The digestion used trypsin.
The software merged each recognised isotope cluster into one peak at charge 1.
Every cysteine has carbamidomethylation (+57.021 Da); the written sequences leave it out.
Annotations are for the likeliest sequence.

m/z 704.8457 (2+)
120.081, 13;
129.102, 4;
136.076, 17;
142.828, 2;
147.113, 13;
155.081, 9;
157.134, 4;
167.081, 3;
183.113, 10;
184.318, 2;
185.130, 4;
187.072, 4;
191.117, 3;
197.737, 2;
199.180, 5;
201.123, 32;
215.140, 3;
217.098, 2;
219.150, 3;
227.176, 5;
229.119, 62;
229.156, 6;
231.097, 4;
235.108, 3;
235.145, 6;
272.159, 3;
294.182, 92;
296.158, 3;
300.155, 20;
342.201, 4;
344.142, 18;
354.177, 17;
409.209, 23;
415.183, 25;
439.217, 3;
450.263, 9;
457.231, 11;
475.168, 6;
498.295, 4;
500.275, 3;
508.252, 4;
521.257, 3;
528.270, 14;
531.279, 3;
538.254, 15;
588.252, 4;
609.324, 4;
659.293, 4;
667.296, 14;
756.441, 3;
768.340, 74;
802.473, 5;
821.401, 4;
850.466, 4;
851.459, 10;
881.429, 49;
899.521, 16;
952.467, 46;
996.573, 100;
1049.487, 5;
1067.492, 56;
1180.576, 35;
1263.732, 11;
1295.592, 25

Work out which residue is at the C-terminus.
K (lysine).

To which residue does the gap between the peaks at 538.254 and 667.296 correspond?
The two peaks differ by 129.042; this matches glutamate (E), residue mass 129.043.

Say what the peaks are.
- imm(F), 120.081
- y1-H2O+, 129.102
- y1+, 147.113
- internal-AI-CO, 157.134
- internal-AI, 185.130
- internal-DA, 187.072
- a2+, 201.123
- internal-IT, 215.140
- b2+, 229.119
- internal-TE, 231.097
- y2+, 294.182
- internal-LDA, 300.155
- b3+, 342.201
- y3+, 409.209
- internal-DLDA, 415.183
- b4-H2O+, 439.217
- b4+, 457.231
- internal-TEEN[Deamidated], 475.168
- a5+, 500.275
- b5+, 528.270
- y4+, 538.254
- y5+, 667.296
- y6+, 768.340
- y7+, 881.429
- y8+, 952.467
- y9-H2O+, 1049.487
- y9+, 1067.492
- y10+, 1180.576
- y11+, 1295.592

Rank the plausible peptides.
LDLDAITEEN[Deamidated]FK (prob. 99%)